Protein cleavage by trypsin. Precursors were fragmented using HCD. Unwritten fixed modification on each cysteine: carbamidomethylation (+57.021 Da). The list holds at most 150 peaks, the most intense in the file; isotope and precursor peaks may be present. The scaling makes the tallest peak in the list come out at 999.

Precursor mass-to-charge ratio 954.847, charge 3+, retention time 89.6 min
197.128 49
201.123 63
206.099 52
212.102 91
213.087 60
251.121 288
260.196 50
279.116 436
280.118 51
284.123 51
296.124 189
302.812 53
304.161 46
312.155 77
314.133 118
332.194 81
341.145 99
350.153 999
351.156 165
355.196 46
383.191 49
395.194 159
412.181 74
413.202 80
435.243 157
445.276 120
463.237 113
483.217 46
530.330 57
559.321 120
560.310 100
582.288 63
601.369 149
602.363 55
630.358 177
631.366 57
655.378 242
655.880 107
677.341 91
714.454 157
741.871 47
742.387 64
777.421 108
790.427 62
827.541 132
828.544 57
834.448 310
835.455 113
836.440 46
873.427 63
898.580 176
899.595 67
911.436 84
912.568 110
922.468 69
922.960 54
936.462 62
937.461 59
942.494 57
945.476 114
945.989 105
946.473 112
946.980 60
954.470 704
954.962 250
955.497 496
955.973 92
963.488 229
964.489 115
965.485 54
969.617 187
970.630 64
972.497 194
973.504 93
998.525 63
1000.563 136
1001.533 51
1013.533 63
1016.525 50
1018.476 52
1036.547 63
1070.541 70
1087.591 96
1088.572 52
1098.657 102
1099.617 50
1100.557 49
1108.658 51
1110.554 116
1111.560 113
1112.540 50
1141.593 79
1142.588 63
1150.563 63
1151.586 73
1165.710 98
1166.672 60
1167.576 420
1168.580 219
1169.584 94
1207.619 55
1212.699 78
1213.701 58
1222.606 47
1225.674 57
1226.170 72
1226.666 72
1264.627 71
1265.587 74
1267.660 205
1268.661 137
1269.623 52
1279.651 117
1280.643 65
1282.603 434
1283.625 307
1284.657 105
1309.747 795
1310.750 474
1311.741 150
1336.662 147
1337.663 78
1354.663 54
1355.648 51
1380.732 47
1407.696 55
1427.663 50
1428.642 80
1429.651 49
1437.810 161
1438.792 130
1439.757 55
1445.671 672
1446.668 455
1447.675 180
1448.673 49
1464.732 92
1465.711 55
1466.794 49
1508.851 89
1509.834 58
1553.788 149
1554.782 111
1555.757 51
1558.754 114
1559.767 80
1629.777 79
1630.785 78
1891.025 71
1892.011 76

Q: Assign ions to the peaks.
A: 213.087 (b2) | 284.123 (internal PEG) | 296.124 (b3-H2O) | 304.161 (y2) | 314.133 (b3) | 341.145 (internal PNE) | 355.196 (internal PTVG) | 383.191 (internal VPEG) | 395.194 (b4-H2O) | 412.181 (internal APNE) | 413.202 (b4) | 530.330 (y4) | 601.369 (y5) | 655.378 (y12++) | 655.880 (y12++ 13C) | 714.454 (y6) | 741.871 (b16++) | 827.541 (y7) | 828.544 (y7 13C) | 873.427 (b9) | 898.580 (y8) | 969.617 (y9) | 972.497 (b10) | 973.504 (b10 13C) | 1098.657 (y10) | 1212.699 (y11) | 1213.701 (y11 13C) | 1225.674 (y25++) | 1226.170 (y25++ 13C) | 1226.666 (y25++ 13C2) | 1309.747 (y12) | 1310.750 (y12 13C) | 1336.662 (b14-H2O) | 1337.663 (b14-H2O 13C) | 1354.663 (b14) | 1407.696 (b15-H2O) | 1437.810 (y14) | 1464.732 (b16-H2O) | 1465.711 (b16-NH3) | 1508.851 (y15) | 1553.788 (b17) | 1554.782 (b17 13C) | 1891.025 (y19)

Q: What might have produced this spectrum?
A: DPTVGSSTKVPEGVAGAPNEAALLALIER
Confidence in the match: 99%
Alternatives: none close

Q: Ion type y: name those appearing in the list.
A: y2, y4, y5, y6, y7, y8, y9, y10, y11, y12, y14, y15, y19 and y25.

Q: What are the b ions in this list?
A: b2, b3, b4, b9, b10, b14, b16 and b17.